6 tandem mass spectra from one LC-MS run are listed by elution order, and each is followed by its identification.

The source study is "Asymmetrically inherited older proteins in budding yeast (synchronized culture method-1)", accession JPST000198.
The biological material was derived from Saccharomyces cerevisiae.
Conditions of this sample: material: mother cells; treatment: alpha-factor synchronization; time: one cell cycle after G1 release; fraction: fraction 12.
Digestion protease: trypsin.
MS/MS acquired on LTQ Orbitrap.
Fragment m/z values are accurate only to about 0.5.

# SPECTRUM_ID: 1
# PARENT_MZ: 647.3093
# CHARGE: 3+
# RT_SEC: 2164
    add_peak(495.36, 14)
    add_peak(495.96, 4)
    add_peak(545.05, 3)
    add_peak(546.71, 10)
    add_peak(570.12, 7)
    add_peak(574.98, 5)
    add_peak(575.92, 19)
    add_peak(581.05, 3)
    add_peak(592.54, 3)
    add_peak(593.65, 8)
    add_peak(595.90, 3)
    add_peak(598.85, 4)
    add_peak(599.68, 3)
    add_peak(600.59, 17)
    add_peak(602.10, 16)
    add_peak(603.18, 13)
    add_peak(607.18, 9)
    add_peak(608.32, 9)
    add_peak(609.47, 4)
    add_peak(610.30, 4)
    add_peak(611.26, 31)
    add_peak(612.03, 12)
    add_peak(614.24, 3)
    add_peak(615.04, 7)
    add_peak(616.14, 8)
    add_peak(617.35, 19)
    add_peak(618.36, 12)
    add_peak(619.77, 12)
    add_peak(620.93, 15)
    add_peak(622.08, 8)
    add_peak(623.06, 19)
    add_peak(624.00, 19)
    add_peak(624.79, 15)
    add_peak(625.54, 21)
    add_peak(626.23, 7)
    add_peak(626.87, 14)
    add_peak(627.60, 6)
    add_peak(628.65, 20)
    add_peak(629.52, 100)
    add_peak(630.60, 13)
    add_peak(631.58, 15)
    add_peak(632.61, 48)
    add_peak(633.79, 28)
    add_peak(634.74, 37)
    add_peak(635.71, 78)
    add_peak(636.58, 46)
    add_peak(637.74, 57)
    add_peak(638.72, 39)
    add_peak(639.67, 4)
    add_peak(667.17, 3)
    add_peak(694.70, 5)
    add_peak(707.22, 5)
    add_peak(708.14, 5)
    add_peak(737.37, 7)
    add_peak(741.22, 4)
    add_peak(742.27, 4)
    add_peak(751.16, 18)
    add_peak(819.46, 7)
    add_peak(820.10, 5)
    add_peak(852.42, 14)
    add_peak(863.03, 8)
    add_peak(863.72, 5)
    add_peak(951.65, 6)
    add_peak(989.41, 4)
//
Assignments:
- y6, 608.32
- y7 +E, 737.37
- y8 +D, 852.42
- y9 +H, 989.41
- y9++, 495.36
- y11++ +PI, 600.59
- y14++ +SIT, 751.16
- y15++ +H, 819.46
- y15+++, 546.71
- y16++ +S, 863.03
- y16+++, 575.92
- b7, 741.22
- y6 isotope, 609.47
Suggested sequence: NTSHSITPIHDESTSASR, 0.90

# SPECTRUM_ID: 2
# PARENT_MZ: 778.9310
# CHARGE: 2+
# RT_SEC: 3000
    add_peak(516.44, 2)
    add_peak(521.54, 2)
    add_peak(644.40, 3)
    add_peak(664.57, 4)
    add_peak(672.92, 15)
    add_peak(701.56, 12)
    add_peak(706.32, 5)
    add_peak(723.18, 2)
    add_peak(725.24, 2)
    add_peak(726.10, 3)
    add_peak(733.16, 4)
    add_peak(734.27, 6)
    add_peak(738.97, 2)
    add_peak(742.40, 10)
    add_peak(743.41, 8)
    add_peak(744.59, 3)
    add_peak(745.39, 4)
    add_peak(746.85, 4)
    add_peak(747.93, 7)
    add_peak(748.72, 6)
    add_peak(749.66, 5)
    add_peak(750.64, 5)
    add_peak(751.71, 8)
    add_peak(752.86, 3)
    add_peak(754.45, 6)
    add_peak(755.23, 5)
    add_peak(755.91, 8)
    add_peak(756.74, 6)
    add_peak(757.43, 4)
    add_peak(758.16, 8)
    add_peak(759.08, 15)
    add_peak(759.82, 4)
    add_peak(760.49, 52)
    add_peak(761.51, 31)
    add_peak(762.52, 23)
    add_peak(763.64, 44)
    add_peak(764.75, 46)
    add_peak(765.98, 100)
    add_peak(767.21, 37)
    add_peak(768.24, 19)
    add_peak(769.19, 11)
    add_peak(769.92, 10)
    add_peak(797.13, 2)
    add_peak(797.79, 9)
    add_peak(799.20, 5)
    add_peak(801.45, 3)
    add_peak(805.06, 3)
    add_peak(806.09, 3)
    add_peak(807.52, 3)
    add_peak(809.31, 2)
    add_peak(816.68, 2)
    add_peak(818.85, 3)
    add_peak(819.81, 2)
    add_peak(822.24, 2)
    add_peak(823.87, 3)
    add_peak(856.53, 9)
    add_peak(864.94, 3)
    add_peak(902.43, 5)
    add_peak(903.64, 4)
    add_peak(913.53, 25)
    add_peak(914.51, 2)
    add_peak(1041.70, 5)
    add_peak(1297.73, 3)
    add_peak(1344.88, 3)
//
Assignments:
- y7, 701.56
- y9 +PD, 913.53
- y10 +K, 1041.70
- y13 +STD, 1344.88
- y13++, 672.92
- b5, 516.44
- b6 +K, 644.40
- b8 +PD, 856.53
- b13, 1297.73
- precursor-H2O++, 769.92
- y9 isotope, 914.51
Suggested sequence: VISTDKPDSPTGVIK, 0.90

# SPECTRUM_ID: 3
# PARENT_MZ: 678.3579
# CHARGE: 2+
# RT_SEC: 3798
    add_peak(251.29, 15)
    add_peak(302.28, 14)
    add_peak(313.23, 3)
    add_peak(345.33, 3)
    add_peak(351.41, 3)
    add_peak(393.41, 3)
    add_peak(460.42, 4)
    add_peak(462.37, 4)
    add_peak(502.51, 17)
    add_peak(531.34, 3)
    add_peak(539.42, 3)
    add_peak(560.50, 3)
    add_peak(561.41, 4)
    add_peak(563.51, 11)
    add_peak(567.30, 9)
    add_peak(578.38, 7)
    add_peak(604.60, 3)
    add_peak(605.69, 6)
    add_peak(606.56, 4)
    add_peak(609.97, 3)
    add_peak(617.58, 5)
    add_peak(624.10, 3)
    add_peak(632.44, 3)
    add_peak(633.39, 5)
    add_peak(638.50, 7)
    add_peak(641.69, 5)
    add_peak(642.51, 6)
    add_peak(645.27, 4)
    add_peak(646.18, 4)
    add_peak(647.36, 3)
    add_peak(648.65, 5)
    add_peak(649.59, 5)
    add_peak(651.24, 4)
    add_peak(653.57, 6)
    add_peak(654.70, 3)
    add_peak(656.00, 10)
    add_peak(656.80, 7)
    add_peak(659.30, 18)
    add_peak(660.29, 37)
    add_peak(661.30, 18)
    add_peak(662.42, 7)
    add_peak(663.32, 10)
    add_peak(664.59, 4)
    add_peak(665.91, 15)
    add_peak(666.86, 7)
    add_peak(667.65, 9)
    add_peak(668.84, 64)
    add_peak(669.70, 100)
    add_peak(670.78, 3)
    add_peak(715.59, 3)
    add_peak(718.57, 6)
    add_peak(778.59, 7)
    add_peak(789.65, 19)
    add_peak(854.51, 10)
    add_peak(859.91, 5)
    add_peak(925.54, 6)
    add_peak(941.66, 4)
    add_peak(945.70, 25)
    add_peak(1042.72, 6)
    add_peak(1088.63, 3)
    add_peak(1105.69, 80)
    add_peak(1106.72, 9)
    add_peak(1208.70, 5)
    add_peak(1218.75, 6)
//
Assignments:
- y4, 502.51
- y5 +D, 617.58
- y6 +T, 718.57
- y7 +A, 789.65
- y9 +GV, 945.70
- y10 +C[Carbamidomethyl], 1105.69
- y11 +L, 1218.75
- y11++, 609.97
- b2 +HL, 251.29
- b5 +C[Carbamidomethyl]GV, 567.30
- b6 +A, 638.50
- b8 +TD, 854.51
- y10-NH3, 1088.63
- b3-H2O, 393.41
- a5, 539.42
- precursor-H2O++, 669.70
- y10 isotope, 1106.72
Suggested sequence: HLC[Carbamidomethyl]GVATDLTLR, 0.99

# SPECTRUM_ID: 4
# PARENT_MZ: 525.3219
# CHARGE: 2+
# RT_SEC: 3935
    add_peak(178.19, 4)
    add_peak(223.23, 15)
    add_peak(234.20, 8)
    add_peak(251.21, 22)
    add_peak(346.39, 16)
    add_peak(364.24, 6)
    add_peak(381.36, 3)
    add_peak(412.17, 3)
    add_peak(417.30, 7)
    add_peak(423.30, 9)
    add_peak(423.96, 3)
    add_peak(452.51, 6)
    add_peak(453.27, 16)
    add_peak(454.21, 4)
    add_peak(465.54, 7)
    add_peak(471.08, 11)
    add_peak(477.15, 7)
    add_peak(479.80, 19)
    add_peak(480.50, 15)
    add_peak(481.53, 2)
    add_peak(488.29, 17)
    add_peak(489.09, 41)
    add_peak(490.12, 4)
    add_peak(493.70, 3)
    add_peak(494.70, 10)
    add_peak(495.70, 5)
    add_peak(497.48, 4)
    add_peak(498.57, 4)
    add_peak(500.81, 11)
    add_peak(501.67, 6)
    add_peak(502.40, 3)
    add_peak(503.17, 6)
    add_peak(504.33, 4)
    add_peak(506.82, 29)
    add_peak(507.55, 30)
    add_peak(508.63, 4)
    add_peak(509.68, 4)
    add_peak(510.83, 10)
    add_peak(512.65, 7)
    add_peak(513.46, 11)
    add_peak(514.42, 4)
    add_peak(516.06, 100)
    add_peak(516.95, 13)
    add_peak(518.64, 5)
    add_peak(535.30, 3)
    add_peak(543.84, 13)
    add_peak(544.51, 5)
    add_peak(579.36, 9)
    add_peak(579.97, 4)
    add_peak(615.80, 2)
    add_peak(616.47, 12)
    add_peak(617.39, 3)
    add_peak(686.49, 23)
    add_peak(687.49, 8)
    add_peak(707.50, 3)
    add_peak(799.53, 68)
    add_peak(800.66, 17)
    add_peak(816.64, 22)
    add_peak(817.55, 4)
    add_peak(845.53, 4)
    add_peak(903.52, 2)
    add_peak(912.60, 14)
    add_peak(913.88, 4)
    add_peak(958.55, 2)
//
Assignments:
- y2 +SK, 234.20
- y6, 686.49
- y7 +L, 799.53
- y8 +I, 912.60
- b2 +HI, 251.21
- b3 +L, 364.24
- b7, 816.64
- b8 +S, 903.52
- a2, 223.23
- precursor-H2O++, 516.06
- y7 isotope, 800.66
- b7 isotope, 817.55
Suggested sequence: HILPLLESK, 0.99

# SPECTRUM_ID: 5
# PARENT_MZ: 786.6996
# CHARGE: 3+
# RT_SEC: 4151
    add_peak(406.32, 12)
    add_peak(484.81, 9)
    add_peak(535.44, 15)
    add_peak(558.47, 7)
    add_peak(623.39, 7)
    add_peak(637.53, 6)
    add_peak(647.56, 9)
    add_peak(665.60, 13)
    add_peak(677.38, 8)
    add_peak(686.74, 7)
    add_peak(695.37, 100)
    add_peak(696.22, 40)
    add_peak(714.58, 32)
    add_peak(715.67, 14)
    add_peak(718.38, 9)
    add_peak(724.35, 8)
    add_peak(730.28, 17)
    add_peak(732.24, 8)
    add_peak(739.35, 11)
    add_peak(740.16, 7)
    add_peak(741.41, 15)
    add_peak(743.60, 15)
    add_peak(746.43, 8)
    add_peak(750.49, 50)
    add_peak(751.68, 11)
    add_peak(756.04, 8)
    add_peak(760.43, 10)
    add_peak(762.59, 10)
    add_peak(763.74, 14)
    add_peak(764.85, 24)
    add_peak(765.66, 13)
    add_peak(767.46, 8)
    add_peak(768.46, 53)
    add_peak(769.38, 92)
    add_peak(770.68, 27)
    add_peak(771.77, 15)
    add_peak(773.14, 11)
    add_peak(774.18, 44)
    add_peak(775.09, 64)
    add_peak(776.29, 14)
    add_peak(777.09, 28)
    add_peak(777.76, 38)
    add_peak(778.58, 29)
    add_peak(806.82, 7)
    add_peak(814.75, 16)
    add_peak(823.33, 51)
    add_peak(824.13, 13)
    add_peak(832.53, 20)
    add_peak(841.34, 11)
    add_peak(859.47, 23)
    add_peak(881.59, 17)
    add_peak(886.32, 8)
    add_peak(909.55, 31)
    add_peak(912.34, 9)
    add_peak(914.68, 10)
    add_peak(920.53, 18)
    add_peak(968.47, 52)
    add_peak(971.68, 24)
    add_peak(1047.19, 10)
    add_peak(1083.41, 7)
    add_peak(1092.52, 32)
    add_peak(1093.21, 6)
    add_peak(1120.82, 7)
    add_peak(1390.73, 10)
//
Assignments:
- y3 +C[Carbamidomethyl]AR, 406.32
- y4 +E, 535.44
- y5 +C[Carbamidomethyl], 695.37
- y7 +SV, 881.59
- y8 +S, 968.47
- y8++, 484.81
- y14++, 750.49
- y15++ +I, 806.82
- y17++ +GT, 886.32
- y18++ +G, 914.68
- y19++ +N, 971.68
- b8, 746.43
- b9 +I, 859.47
- b15, 1390.73
- b16++ +S, 739.35
- b18++ +SV, 832.53
- b22++, 1092.52
- y5-H2O, 677.38
- y14-H2O++, 741.41
- b14-H2O++, 637.53
- b17-H2O++, 774.18
Suggested sequence: AVFVNGGTISSNSGVSSVC[Carbamidomethyl]EC[Carbamidomethyl]AR, 0.90

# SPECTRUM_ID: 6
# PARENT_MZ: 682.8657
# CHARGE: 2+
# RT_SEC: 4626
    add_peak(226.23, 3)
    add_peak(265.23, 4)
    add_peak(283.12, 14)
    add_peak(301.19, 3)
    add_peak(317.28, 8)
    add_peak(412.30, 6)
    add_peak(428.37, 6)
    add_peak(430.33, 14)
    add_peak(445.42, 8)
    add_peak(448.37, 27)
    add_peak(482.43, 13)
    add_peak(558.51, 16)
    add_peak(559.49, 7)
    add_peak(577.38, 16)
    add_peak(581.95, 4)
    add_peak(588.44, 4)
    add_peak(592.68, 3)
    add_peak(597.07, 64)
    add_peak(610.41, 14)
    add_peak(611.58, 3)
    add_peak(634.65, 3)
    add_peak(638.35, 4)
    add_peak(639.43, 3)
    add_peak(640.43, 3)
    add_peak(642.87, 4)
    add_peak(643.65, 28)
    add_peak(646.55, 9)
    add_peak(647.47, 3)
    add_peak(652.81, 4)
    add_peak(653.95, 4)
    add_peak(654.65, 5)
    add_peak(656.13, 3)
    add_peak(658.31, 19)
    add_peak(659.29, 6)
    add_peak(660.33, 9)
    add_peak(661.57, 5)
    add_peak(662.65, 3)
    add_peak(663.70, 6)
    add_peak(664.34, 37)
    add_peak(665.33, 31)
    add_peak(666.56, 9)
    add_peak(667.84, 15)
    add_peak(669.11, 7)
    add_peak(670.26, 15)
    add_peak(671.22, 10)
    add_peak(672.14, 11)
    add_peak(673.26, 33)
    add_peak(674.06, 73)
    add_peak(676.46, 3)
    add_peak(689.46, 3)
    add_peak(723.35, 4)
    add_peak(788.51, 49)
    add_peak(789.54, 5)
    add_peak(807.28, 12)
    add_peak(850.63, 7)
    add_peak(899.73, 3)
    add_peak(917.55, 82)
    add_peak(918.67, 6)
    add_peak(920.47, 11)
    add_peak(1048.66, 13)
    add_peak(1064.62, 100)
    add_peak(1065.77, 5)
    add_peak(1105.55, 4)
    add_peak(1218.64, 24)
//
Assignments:
- y3 +GIK, 317.28
- y4 +Q, 445.42
- y5 +L, 558.51
- y6 +M, 689.46
- y7 +V, 788.51
- y8 +E, 917.55
- y9 +F, 1064.62
- y10++ +K, 597.07
- b3 +GDK, 301.19
- b4 +F, 448.37
- b5 +E, 577.38
- b6 +V, 676.46
- b7 +M, 807.28
- b8 +L, 920.47
- b9 +Q, 1048.66
- b10 +G, 1105.55
- b11 +I, 1218.64
- y4-NH3, 428.37
- b3-H2O, 283.12
- b4-H2O, 430.33
- b6-H2O, 658.31
- precursor-H2O++, 674.06
- y5 isotope, 559.49
- y7 isotope, 789.54
- y8 isotope, 918.67
- y9 isotope, 1065.77
Suggested sequence: GDKFEVMLQGIK, 0.99